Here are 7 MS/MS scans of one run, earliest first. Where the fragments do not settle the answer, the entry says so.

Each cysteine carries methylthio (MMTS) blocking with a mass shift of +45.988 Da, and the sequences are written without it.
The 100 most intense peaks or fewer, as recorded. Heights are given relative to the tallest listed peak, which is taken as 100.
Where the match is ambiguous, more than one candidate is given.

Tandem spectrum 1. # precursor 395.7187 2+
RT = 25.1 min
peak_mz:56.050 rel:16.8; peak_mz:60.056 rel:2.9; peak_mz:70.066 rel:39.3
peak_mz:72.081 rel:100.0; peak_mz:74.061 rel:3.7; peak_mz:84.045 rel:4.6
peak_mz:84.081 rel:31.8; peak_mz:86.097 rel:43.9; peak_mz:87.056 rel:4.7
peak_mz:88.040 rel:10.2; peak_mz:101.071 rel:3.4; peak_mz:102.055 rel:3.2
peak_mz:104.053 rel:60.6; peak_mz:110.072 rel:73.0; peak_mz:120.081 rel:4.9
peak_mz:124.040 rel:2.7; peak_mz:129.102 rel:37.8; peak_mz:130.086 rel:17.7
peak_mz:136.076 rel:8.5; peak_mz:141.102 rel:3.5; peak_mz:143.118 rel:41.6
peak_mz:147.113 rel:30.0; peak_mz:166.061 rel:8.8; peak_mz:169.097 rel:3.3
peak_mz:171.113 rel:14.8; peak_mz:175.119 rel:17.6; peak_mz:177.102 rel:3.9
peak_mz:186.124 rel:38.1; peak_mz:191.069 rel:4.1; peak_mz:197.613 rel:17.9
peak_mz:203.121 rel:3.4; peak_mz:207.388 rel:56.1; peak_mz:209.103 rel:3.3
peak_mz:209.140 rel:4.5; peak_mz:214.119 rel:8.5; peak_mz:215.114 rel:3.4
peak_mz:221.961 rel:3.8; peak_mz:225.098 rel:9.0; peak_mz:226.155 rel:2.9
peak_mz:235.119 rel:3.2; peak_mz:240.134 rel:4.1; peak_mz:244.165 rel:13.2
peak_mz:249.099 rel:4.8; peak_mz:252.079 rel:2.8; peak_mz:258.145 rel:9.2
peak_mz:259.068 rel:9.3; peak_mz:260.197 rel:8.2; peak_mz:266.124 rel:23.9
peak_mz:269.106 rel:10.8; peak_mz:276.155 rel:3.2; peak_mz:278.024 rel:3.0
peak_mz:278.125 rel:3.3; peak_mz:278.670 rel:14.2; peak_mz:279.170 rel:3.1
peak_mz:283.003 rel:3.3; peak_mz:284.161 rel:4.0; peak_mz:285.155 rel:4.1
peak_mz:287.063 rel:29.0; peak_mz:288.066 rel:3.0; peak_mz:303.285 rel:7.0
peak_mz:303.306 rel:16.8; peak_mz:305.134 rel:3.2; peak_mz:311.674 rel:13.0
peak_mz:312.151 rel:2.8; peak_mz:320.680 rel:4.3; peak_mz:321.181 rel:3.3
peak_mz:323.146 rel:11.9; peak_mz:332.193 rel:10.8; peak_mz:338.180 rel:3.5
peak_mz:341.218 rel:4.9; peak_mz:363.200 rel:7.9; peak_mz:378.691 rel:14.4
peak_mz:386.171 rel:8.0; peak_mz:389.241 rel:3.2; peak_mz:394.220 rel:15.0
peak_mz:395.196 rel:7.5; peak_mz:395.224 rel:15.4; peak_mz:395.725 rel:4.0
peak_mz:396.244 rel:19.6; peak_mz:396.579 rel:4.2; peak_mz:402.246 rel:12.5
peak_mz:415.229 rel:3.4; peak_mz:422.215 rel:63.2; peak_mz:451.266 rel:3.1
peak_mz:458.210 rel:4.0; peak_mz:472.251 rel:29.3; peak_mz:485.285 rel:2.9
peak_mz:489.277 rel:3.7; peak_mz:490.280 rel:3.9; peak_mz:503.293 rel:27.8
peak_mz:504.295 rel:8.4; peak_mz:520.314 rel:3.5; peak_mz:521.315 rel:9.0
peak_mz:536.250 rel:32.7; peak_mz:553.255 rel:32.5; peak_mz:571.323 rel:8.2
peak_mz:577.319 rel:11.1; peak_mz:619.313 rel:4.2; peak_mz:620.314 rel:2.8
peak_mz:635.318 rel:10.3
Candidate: NVSTLEK
Conf.: 0.90
Calculated mass: 789.4232 Da | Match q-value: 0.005 | Taxon: Mus musculus | Measured neutral mass: 789.423 Da
Labelled peaks: 72.081 -> V immonium | 74.061 -> T immonium | 84.045 -> E-H2O immonium | 84.081 -> K-NH3 immonium | 86.097 -> L/I immonium | 87.056 -> a(1) | 102.055 -> E immonium | 129.102 -> y(1)-H2O | 130.086 -> y(1)-NH3 | 147.113 -> y(1) | 186.124 -> a(2) | 214.119 -> b(2) | 258.145 -> y(2)-H2O | 276.155 -> y(2) | 389.241 -> y(3) | 577.319 -> y(5)

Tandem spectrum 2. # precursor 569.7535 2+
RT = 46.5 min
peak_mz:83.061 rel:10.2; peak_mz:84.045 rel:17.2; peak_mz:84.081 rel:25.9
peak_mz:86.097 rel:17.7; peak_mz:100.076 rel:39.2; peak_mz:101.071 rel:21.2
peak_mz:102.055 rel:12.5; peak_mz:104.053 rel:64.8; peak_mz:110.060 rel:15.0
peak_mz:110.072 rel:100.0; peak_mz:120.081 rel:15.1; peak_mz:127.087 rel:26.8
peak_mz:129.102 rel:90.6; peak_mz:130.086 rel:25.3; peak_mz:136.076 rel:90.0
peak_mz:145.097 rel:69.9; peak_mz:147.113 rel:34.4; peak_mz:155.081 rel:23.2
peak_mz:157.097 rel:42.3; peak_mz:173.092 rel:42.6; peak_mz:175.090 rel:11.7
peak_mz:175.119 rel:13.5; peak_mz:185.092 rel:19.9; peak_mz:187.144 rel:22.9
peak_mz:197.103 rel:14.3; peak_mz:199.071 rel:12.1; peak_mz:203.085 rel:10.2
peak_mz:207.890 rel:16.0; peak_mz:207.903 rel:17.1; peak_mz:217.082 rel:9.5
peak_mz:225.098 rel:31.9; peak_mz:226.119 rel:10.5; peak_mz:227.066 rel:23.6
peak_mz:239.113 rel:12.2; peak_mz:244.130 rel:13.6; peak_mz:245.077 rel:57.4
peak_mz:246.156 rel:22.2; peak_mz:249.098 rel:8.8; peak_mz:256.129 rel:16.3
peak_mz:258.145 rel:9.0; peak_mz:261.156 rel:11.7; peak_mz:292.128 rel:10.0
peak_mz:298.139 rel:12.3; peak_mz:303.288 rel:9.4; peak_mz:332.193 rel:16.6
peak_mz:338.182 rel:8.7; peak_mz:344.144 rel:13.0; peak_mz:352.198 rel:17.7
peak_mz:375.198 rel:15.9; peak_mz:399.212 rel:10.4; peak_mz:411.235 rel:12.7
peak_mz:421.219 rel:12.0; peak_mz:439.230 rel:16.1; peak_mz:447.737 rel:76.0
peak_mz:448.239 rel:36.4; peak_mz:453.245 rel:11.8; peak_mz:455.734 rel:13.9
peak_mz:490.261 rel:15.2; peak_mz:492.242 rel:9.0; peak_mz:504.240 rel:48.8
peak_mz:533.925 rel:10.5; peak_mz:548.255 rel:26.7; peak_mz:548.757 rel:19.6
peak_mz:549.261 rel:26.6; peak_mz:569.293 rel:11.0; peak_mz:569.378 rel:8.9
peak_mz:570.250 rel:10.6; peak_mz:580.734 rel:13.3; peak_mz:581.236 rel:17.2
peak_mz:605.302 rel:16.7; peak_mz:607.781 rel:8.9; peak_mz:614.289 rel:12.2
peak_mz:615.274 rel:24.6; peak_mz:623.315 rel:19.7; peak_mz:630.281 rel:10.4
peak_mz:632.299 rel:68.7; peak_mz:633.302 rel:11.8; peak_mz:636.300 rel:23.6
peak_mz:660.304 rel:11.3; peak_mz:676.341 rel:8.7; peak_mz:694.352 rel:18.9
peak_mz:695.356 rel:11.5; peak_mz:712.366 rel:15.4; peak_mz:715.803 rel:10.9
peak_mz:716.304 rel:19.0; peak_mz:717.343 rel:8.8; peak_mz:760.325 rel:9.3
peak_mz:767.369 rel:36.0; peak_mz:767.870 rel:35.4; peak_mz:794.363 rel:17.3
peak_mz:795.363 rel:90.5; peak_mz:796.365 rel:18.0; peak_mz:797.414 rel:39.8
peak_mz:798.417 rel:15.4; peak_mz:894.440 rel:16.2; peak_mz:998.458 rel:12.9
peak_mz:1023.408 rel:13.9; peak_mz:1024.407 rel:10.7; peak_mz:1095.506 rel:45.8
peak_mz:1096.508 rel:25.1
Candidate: EDVYQEEAR
Conf.: 0.99
Calculated mass: 1137.4938 Da | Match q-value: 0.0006 | Taxon: Mus musculus | Measured neutral mass: 1137.492 Da
Labelled peaks: 84.045 -> E-H2O immonium | 101.071 -> Q immonium | 102.055 -> a(1) | 136.076 -> Y immonium | 175.119 -> y(1) | 217.082 -> a(2) | 227.066 -> b(2)-H2O | 245.077 -> b(2) | 246.156 -> y(2) | 344.144 -> b(3) | 375.198 -> y(3) | 504.240 -> y(4) | 614.289 -> y(5)-H2O | 615.274 -> y(5)-NH3 | 632.299 -> y(5) | 633.302 -> y(5) 13C | 795.363 -> y(6) | 796.365 -> y(6) 13C

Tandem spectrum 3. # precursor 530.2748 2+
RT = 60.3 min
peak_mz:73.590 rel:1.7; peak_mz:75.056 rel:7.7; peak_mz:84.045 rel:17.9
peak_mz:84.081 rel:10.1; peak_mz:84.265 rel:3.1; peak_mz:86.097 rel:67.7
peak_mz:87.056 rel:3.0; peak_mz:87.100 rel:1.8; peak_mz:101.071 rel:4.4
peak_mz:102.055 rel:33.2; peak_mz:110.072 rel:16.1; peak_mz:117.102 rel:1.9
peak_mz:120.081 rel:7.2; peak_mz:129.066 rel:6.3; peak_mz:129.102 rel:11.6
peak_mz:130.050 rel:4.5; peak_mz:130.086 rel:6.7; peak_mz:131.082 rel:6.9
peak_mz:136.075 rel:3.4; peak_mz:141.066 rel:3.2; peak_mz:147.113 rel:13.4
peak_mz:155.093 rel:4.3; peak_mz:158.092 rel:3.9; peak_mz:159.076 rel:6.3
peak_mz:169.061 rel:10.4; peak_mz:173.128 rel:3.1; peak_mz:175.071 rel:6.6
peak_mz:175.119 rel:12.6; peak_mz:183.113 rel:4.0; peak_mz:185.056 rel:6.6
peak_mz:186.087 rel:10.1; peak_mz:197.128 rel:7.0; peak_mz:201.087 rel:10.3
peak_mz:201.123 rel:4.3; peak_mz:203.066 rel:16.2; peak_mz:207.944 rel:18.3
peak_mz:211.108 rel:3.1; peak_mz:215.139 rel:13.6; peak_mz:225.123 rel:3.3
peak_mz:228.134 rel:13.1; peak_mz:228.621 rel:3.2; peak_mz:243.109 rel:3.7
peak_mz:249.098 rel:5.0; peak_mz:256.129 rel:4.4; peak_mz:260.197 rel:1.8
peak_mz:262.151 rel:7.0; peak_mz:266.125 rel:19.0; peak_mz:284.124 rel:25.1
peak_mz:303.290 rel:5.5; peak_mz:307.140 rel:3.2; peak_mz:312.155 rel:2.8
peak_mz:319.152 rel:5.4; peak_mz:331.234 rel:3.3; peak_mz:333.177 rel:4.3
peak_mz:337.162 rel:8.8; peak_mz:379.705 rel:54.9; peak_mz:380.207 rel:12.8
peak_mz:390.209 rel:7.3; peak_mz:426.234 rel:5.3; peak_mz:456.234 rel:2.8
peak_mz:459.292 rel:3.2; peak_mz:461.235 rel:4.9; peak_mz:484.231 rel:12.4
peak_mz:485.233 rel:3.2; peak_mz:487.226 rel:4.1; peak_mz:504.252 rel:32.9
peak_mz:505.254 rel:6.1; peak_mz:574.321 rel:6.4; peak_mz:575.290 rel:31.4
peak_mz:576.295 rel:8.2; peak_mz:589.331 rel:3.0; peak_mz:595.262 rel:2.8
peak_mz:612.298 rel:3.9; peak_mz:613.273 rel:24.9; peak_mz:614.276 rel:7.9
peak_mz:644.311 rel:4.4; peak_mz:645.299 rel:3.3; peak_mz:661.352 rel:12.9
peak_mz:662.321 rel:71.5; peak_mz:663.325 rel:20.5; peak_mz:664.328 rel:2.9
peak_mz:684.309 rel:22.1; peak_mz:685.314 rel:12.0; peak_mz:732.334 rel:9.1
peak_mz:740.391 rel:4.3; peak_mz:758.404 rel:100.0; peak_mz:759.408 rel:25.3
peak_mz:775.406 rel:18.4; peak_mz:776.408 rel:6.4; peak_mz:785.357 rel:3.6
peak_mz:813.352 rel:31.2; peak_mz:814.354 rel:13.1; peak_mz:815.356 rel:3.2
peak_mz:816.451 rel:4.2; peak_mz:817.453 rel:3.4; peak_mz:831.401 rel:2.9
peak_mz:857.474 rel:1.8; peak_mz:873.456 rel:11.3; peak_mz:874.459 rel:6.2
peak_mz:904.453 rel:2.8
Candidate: DSVPSLQGEK
Conf.: 0.90
Calculated mass: 1058.5244 Da | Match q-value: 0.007 | Taxon: Mus musculus | Measured neutral mass: 1058.535 Da
Labelled peaks: 84.045 -> E-H2O immonium | 84.081 -> K-NH3 immonium | 86.097 -> L/I immonium | 87.100 -> L/I immonium 13C | 101.071 -> Q immonium | 102.055 -> E immonium | 129.102 -> y(1)-H2O | 130.086 -> y(1)-NH3 | 147.113 -> y(1) | 175.071 -> a(2) | 185.056 -> b(2)-H2O | 203.066 -> b(2) | 284.124 -> b(3)-H2O | 333.177 -> y(3) | 379.705 -> y(7)(2+) | 380.207 -> y(7)(2+) 13C | 426.234 -> internal-PSLQ | 461.235 -> y(4) | 574.321 -> y(5) | 612.298 -> internal-PSLQGE | 661.352 -> y(6) | 740.391 -> y(7)-H2O | 758.404 -> y(7) | 759.408 -> y(7) 13C | 857.474 -> y(8)
Probable co-eluting peptide: HQAFEAELSANQSR (3+, m/z 529.92): 175.119 -> y(1) | 262.151 -> y(2) | 266.125 -> b(2) | 337.162 -> b(3) | 390.209 -> y(3) | 484.231 -> b(4) | 504.252 -> y(4) | 575.290 -> y(5) | 613.273 -> b(5) | 662.321 -> y(6) | 684.309 -> b(6) | 775.406 -> y(7) | 813.352 -> b(7) | 904.453 -> y(8)

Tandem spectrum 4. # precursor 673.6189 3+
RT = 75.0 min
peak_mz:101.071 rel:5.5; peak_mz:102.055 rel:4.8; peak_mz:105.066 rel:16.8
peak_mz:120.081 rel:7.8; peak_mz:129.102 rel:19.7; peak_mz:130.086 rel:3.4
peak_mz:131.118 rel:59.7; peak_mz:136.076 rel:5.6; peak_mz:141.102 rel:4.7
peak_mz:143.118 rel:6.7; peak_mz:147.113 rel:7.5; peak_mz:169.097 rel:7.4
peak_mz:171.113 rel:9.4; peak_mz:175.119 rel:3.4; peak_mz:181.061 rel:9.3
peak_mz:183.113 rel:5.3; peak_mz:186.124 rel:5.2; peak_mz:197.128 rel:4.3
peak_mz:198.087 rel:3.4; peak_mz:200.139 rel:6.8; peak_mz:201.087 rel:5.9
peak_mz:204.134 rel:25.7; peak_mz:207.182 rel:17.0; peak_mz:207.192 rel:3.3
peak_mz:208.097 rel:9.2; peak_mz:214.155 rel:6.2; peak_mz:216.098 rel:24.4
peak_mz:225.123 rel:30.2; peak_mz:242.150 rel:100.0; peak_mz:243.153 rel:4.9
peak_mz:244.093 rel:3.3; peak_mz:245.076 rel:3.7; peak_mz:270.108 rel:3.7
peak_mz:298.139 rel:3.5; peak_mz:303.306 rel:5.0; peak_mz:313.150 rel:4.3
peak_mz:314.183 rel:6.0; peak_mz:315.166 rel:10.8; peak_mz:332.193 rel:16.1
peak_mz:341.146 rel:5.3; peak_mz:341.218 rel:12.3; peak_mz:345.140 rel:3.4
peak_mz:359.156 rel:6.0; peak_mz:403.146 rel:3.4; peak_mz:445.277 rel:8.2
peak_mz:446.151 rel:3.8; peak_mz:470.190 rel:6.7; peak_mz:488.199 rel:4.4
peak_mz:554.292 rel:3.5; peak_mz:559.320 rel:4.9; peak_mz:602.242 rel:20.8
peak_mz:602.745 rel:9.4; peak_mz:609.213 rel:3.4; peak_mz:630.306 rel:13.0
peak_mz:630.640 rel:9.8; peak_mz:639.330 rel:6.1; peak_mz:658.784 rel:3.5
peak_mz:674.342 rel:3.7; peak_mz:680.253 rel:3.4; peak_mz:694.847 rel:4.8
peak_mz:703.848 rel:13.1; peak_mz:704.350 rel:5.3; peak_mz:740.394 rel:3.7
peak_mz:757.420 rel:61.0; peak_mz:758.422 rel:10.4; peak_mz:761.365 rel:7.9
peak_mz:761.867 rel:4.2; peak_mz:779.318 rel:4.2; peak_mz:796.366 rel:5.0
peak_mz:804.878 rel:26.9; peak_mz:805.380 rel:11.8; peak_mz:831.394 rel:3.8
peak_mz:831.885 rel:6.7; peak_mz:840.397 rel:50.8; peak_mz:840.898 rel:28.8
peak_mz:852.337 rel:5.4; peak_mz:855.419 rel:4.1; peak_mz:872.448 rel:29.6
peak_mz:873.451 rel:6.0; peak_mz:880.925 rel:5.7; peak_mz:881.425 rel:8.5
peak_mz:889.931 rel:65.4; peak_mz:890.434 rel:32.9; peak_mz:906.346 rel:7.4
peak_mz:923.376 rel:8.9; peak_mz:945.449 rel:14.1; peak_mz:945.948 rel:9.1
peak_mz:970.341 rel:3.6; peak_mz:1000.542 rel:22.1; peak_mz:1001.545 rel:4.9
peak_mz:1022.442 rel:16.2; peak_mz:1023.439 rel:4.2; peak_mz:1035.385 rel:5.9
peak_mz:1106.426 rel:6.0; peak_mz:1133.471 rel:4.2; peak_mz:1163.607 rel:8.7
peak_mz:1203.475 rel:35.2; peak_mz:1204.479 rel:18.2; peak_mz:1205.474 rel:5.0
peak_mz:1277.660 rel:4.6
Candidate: SQEGTAEIPAECQEEHSK
Conf.: 0.90
Calculated mass: 2017.8357 Da | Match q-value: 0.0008 | Taxon: Mus musculus | Measured neutral mass: 2017.835 Da
Labelled peaks: 101.071 -> Q immonium | 102.055 -> E immonium | 129.102 -> y(1)-H2O | 130.086 -> y(1)-NH3 | 147.113 -> y(1) | 198.087 -> b(2)-H2O | 216.098 -> b(2) | 345.140 -> b(3) | 602.242 -> y(10)(2+) | 602.745 -> y(10)(2+) 13C | 658.784 -> y(11)(2+) | 906.346 -> y(7) | 1035.385 -> y(8) | 1106.426 -> y(9) | 1203.475 -> y(10) | 1204.479 -> y(10) 13C | 1205.474 -> y(10) 13C2

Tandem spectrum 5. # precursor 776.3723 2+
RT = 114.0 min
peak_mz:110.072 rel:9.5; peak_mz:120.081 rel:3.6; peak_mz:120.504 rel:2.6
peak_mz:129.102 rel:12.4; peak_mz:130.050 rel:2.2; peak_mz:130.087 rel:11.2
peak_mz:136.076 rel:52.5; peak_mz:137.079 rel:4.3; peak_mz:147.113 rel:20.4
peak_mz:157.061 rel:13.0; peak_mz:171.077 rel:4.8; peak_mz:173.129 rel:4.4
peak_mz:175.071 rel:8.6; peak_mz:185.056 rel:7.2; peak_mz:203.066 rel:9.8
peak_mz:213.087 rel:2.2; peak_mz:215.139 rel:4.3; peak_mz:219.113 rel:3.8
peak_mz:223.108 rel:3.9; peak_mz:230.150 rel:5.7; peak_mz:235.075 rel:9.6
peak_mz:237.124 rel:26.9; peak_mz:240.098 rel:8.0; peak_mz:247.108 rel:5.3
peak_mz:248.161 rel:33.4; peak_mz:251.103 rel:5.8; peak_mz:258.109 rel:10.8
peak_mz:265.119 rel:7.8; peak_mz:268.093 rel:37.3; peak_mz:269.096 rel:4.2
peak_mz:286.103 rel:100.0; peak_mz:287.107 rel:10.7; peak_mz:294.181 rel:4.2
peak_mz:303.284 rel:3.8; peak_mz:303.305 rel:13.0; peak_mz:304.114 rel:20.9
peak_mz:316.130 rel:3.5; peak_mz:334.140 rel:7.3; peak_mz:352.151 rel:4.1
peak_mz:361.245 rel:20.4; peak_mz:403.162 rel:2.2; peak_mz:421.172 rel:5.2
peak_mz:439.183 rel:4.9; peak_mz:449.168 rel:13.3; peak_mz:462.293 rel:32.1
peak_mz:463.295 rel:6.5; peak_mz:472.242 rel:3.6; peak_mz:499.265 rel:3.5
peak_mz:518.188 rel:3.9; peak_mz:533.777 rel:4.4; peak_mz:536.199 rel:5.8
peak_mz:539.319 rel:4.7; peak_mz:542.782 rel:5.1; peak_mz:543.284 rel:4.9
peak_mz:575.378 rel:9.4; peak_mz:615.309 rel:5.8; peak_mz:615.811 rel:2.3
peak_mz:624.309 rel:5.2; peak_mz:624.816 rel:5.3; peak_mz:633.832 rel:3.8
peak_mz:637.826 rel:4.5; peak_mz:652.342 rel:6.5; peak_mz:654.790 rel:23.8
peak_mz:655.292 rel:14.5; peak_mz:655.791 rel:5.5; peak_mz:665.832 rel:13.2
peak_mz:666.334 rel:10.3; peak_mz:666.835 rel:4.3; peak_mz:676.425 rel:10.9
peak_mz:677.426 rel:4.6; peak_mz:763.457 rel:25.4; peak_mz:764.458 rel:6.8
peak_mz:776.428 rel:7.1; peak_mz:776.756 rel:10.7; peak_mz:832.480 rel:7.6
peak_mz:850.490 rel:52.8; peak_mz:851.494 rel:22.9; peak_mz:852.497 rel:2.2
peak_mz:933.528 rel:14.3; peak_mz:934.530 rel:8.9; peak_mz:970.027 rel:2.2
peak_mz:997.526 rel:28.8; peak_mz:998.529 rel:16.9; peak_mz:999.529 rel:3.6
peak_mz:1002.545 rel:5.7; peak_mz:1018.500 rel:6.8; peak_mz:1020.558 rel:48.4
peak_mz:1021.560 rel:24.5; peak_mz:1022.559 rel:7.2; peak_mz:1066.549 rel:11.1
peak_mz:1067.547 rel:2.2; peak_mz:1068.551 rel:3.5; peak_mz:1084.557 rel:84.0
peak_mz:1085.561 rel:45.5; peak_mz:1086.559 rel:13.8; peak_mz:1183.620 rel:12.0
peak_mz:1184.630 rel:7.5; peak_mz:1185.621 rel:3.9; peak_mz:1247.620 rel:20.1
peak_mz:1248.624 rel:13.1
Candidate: no peptide assigned
Measured neutral mass: 1550.730 Da

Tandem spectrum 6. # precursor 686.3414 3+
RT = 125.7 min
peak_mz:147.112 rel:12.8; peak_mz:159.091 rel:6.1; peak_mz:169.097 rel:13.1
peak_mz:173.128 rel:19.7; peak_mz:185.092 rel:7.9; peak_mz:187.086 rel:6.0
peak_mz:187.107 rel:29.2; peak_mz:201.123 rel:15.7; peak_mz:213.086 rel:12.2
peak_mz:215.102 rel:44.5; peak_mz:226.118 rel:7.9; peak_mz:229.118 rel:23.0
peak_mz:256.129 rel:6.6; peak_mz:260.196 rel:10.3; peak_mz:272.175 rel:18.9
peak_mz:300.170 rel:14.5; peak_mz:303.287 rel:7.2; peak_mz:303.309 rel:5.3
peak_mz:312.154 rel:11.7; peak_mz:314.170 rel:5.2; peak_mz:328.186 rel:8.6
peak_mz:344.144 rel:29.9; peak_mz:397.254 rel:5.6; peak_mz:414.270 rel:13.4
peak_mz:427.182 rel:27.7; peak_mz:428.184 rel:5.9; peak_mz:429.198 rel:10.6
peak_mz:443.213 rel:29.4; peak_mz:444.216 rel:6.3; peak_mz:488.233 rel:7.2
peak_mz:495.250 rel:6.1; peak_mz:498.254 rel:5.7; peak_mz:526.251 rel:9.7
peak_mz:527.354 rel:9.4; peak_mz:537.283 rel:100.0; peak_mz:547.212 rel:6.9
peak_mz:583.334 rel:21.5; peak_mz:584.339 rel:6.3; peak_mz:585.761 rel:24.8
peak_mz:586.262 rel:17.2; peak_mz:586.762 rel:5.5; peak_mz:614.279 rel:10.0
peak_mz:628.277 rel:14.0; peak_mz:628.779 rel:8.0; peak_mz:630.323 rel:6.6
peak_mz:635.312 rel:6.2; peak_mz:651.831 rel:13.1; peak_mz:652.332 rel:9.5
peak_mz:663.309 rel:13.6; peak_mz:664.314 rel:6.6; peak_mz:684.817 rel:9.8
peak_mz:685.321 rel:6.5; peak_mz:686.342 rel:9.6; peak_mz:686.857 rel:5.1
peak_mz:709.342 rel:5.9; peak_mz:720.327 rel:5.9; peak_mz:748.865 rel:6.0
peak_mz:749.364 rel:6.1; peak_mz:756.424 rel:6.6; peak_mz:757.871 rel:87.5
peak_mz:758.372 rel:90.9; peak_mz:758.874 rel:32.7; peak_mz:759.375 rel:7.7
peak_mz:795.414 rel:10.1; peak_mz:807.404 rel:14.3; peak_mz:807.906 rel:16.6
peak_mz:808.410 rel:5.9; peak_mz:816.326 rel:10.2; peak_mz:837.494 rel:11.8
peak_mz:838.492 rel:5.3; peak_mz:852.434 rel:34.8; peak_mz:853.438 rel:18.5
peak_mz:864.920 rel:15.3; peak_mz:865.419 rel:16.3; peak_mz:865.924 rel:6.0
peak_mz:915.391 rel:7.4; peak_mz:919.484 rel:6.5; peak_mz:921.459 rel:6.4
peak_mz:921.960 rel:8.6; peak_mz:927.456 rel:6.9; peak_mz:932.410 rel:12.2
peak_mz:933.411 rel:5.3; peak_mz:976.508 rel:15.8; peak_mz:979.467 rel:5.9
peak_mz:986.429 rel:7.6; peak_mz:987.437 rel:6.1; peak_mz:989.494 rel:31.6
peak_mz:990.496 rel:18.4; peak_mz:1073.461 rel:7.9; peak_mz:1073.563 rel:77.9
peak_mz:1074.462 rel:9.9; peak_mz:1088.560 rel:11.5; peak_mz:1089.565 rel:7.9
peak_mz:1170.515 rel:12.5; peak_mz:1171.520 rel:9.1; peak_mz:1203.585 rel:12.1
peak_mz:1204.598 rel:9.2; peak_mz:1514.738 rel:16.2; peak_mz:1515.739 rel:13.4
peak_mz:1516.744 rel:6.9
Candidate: unidentified
Measured neutral mass: 2056.002 Da
Several fragments fit a peptide of similar m/z: SLPSAVYCIEDK (2+, m/z 685.82): 147.112 -> y(1) | 201.123 -> b(2) | 816.326 -> y(6) | 915.391 -> y(7) | 986.429 -> y(8) | 1073.461 -> y(9) | 1170.515 -> y(10)

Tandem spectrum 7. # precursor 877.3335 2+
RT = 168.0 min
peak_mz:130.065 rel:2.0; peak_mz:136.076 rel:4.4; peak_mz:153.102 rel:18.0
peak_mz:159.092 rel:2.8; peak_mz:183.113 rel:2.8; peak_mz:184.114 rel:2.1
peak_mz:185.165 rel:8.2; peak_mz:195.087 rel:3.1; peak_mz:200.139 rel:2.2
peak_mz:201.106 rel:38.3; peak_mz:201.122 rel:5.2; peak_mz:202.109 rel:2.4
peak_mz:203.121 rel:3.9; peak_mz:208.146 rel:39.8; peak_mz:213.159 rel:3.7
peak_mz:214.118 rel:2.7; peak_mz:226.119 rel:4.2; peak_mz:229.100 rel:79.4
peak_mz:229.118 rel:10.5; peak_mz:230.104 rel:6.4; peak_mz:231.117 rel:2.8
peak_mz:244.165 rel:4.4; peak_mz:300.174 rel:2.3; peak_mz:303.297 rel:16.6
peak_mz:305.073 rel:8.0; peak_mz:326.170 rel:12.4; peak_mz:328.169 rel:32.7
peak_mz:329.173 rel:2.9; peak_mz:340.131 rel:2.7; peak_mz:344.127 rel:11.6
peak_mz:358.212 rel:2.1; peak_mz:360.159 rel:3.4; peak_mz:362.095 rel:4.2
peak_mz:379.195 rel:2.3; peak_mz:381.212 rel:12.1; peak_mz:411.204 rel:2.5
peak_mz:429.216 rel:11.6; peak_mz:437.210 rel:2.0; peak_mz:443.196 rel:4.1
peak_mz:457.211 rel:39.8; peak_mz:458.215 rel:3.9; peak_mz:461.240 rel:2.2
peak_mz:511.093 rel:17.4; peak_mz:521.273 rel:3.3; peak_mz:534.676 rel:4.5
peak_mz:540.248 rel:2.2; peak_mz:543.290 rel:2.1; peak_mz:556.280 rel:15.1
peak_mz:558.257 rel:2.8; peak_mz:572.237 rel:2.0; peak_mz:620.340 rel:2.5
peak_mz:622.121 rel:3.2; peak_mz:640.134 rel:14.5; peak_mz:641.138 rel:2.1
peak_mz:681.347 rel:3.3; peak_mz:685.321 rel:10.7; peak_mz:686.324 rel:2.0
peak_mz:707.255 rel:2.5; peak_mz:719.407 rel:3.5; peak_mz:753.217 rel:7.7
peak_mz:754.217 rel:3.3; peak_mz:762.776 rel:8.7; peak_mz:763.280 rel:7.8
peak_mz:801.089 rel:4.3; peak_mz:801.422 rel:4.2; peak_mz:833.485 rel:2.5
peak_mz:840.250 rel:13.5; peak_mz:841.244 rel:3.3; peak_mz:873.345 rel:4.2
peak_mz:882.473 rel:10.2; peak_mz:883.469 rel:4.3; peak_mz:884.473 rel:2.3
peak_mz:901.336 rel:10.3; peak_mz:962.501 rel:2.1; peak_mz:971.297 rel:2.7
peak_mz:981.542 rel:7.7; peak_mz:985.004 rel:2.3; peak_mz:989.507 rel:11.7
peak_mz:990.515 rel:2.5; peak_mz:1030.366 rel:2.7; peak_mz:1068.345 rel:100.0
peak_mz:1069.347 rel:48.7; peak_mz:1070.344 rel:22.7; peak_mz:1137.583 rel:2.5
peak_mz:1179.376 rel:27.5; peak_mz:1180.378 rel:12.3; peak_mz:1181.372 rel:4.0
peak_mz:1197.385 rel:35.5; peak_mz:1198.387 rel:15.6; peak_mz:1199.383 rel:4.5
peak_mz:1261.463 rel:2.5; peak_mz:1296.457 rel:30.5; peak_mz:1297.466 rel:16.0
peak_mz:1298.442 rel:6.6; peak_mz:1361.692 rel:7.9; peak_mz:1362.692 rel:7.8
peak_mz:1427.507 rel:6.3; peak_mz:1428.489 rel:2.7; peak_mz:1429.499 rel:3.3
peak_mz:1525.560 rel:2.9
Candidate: unknown
Measured neutral mass: 1752.652 Da

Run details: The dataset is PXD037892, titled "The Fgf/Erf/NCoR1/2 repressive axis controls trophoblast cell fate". In terms of species, the sample is from Mus musculus. Sample conditions: strain: TSGFP trophoblast stem cell line; material: trophoblast stem cells; genotype: Tbl1x-3xFlag overexpression; treatment: PD0325901; dose: 3 µM; extract: anti-FLAG co-immunoprecipitation of nuclear extract, on-bead digest; method: Q Exactive HF. Proteins were digested with trypsin. For these spectra the fragmentation method was HCD.